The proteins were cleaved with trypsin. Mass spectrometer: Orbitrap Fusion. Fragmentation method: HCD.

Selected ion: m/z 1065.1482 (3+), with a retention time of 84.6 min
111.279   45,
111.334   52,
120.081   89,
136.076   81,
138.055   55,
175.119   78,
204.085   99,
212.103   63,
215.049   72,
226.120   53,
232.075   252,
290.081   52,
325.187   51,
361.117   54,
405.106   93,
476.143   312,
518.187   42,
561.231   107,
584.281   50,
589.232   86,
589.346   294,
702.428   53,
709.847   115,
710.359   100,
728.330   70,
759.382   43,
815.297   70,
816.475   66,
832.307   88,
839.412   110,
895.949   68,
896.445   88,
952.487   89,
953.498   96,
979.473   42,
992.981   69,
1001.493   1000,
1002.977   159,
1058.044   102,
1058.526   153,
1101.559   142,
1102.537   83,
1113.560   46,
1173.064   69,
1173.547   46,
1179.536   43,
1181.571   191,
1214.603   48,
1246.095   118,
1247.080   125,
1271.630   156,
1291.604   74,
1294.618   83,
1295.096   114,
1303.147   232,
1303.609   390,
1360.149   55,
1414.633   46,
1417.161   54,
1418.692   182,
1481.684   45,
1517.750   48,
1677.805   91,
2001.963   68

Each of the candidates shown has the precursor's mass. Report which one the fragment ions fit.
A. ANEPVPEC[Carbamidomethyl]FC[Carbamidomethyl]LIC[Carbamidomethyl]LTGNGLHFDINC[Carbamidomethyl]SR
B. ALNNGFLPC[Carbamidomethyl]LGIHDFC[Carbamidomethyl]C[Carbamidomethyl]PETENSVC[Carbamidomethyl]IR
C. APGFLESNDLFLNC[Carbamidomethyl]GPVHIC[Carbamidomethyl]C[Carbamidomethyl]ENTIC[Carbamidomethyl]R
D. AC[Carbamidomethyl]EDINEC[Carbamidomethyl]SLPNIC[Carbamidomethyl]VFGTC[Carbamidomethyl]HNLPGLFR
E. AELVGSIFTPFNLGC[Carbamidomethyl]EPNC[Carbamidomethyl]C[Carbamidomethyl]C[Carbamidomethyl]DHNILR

The peptide is AC[Carbamidomethyl]EDINEC[Carbamidomethyl]SLPNIC[Carbamidomethyl]VFGTC[Carbamidomethyl]HNLPGLFR (D).

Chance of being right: 99%
What each peak is: 175.119 is y1; 589.346 is y5; 702.428 is y6; 816.475 is y7; 1113.560 is y9; 1214.603 is y10; 1271.630 is y11; 1418.692 is y12; 709.847 is y12²⁺; 1517.750 is y13; 759.382 is y13²⁺; 1677.805 is y14; 839.412 is y14²⁺; 895.949 is y15²⁺; 2001.963 is y17; 1001.493 is y17²⁺; 1058.044 is y18²⁺; 1101.559 is y19²⁺; 1181.571 is y20²⁺; 1246.095 is y21²⁺; 1417.161 is y24²⁺; 1481.684 is y25²⁺; 232.075 is b2; 361.117 is b3; 476.143 is b4; 589.232 is b5; 832.307 is b7; 992.981 is y17-NH3²⁺; 1173.064 is y20-NH3²⁺; 1294.618 is y22-NH3²⁺; 815.297 is b7-NH3; 561.231 is a5; 212.103 is PN internal; 290.081 is C[Carbamidomethyl]E internal; 325.187 is LPN internal; 405.106 is C[Carbamidomethyl]ED internal; 584.281 is PNIC[Carbamidomethyl]V internal; 120.081 is imm. F; 896.445 is y15²⁺ isotope